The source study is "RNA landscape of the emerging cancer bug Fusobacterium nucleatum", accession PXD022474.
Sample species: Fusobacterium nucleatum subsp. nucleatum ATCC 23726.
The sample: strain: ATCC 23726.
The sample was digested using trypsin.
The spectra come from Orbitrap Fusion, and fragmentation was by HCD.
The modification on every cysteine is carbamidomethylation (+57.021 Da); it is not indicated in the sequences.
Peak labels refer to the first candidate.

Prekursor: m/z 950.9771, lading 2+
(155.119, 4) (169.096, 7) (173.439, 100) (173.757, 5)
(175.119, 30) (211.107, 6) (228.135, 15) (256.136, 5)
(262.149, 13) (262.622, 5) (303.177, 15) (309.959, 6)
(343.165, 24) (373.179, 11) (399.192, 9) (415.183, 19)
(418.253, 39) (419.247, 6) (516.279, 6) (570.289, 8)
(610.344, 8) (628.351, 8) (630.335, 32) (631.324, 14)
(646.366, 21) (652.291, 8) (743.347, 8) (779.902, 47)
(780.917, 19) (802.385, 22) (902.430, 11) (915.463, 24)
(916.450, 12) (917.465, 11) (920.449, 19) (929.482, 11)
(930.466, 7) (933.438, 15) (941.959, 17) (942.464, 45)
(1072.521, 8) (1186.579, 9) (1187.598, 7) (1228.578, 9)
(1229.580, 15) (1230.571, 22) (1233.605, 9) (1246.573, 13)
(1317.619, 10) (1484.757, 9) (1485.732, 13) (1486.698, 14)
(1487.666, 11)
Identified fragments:
779.902  y14 2+
942.464  parent-NH3 2+
418.253  y3
175.119  y1
343.165  b3
646.366  y5
228.135  b2
902.430  y8-NH3
1186.579  y11-NH3
628.351  y5-H2O
570.289  b5
211.107  b2-NH3
Possible identities: {"VQDLNQNGLTGDIDSRR": "fairly high"}
Theoretical neutral mass: 1899.9399 Da
Precursor error: -0.1 ppm
Bond coverage: 6 of 16
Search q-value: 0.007
Organism: Fusobacterium nucleatum
Order not shown by the fragments: V1-Q2, L4-N5, Q6-D12, I13-D14, S15-R16